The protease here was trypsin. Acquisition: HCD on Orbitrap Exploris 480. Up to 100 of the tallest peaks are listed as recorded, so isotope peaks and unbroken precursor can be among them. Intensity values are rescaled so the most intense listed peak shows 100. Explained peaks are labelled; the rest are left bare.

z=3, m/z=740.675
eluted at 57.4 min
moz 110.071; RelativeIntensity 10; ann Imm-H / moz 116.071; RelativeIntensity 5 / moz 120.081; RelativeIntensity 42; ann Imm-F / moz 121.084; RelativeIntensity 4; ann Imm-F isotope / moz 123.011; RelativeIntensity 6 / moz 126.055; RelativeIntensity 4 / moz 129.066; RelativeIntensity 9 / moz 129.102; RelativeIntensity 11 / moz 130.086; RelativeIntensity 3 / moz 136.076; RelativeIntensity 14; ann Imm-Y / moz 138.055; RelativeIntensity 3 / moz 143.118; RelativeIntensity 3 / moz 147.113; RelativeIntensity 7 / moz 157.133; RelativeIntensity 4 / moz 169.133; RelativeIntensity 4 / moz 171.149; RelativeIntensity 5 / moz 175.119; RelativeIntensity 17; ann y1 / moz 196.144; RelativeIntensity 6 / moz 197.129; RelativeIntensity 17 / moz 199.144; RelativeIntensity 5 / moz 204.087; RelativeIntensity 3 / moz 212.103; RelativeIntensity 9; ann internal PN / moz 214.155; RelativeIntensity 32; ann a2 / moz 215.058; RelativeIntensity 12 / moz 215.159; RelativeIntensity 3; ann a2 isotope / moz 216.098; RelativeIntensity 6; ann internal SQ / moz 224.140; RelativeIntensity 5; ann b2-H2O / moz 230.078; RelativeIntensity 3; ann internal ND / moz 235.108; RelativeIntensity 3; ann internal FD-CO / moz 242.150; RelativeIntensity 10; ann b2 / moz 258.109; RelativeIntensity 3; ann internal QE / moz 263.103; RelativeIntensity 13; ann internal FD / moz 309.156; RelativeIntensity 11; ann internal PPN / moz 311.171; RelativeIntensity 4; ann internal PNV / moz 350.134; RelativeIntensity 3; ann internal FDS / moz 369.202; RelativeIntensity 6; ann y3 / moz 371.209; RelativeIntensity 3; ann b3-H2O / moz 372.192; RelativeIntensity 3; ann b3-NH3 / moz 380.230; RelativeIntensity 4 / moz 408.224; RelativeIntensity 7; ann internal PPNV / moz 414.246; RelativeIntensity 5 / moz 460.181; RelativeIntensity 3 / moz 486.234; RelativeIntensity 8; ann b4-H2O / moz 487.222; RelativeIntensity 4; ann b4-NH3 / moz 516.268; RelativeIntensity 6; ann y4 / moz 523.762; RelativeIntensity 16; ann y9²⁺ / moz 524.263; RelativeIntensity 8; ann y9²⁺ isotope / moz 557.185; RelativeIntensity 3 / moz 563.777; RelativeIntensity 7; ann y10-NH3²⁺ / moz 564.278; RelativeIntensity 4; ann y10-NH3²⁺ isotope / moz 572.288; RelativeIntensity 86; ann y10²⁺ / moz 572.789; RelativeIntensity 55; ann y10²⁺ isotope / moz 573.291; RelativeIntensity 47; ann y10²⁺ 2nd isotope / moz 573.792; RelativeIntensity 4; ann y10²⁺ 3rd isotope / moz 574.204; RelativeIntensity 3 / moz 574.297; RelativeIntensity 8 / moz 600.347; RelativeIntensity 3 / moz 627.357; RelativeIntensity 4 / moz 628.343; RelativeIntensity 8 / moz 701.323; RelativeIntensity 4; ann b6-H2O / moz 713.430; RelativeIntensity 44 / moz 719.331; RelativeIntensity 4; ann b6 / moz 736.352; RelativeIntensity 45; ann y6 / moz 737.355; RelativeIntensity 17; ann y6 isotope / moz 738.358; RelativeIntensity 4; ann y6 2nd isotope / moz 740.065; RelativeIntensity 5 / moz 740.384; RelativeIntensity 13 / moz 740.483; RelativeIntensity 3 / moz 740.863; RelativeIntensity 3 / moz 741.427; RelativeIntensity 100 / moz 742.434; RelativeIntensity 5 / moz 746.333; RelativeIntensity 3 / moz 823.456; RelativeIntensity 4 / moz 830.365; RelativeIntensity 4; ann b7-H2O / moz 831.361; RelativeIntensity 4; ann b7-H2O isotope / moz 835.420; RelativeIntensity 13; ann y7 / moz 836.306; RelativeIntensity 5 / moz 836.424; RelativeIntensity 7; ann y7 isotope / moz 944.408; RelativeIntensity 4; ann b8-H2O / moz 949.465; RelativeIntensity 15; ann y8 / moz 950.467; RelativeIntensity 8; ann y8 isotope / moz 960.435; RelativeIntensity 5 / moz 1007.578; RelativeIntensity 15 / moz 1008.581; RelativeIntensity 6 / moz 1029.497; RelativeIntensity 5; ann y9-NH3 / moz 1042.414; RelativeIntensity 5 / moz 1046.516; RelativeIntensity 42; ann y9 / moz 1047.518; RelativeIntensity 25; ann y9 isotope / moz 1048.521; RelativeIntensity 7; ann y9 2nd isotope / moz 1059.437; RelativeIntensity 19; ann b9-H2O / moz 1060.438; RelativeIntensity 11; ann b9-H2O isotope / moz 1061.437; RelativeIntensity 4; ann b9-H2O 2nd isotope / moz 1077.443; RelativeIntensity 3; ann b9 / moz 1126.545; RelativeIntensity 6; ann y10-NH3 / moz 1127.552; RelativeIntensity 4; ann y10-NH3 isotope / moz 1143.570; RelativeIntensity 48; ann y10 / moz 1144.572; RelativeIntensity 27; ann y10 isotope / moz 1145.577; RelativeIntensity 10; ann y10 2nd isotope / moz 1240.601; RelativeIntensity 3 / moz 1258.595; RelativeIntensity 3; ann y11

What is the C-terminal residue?
The residue is arginine (R).

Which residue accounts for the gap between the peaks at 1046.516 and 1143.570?
The interval measures 97.054 and matches proline (P), residue mass 97.053.

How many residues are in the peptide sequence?
Residues: 19.

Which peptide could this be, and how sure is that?
QIFDSQENDPPNVYGFGHR
Estimated probability: 0.99

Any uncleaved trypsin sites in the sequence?
Missed sites: 0.

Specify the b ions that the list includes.
b2, b6 and b9.

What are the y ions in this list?
y1, y3, y4, y6, y7, y8, y9, y10 and y11.